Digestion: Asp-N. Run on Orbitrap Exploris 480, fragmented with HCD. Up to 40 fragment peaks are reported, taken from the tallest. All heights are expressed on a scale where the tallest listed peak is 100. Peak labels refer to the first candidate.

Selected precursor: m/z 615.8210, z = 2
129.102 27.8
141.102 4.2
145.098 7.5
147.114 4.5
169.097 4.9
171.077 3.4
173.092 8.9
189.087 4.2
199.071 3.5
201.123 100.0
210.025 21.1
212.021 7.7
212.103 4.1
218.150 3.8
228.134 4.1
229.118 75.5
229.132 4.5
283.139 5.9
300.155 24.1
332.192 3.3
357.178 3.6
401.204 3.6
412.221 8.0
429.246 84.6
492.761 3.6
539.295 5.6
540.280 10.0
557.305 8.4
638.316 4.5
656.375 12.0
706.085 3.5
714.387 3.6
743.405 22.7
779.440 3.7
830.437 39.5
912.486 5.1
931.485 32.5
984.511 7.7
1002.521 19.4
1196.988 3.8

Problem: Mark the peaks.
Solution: y1-H2O = 129.102; AT-CO internal = 145.098; y1 = 147.114; TS-H2O internal = 171.077; AT internal = 173.092; TS internal = 189.087; a2 = 201.123; PN internal = 212.103; y2 = 218.150; VQ internal = 228.134; b2 = 229.118; PNA internal = 283.139; b3 = 300.155; y3 = 332.192; b4 = 401.204; y4-NH3 = 412.221; y4 = 429.246; y10-H2O^2 = 492.761; y5-NH3 = 540.280; y5 = 557.305; y6 = 656.375; y7 = 743.405; y8 = 830.437; y9 = 931.485; y10-H2O = 984.511; y10 = 1002.521

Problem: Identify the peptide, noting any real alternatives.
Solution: DLATSSVQPNAK
How sure: confident

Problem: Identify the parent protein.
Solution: High mobility group protein 20A (LOC113499039, A0A7E5W3G0), residues 44 to 55.

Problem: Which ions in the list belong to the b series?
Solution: b2, b3 and b4.